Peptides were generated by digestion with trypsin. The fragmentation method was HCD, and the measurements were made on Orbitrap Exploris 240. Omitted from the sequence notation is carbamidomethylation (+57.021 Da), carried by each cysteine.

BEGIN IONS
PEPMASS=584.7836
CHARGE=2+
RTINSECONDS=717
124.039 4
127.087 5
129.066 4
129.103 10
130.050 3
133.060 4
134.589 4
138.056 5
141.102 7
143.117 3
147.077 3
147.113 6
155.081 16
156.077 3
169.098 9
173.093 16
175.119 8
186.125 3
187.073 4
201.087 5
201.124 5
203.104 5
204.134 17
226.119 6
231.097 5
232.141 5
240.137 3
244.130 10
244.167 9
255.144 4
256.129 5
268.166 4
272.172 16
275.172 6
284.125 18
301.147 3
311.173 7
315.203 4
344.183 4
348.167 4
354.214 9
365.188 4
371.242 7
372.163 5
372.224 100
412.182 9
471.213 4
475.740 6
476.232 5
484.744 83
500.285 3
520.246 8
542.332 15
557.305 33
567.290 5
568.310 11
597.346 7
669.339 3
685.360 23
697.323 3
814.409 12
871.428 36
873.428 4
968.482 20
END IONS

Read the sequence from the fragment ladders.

Charge 2+ and m/z 584.7836 put the neutral mass of the precursor at 1167.553 Da.

y ladder (C-terminus first), start = water + proton (19.018):
y1 175.119: +156.101 = R
y2 272.172: +97.053 = P
y3 371.242: +99.070 = V
y4 500.285: +129.043 = E
y5 557.305: +57.020 = G
y6 685.360: +128.055 = Q
y7 814.409: +129.049 = E
y8 871.428: +57.019 = G
y9 968.482: +97.054 = P
How far from the last y ion to MH+? 200.08 = a gap, perhaps A + E

Result: <gap 200.08>PGEQGEVPR, incomplete where a mass is shown.

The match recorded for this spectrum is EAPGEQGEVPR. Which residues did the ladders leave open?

The gap of 200.08 is EA, calculated 200.080.
Calculated mass 1167.552 Da; observed 1167.553 Da.

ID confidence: 99%
Ion assignments: 127.09 internal PG-CO | 141.10 internal AP-CO | 155.08 internal PG | 169.10 internal AP | 173.09 a2 | 175.12 y1 | 187.07 internal GE | 201.09 b2 | 226.12 internal APG | 255.14 y2-NH3 | 272.17 y2 | 284.13 internal PGE | 354.21 y3-NH3 | 371.24 y3 | 412.18 internal PGEQ | 475.74 y9-H2O 2+ | 476.23 y9-NH3 2+ | 484.74 y9 2+ | 500.29 y4 | 557.31 y5 | 685.36 y6 | 814.41 y7 | 871.43 y8 | 968.48 y9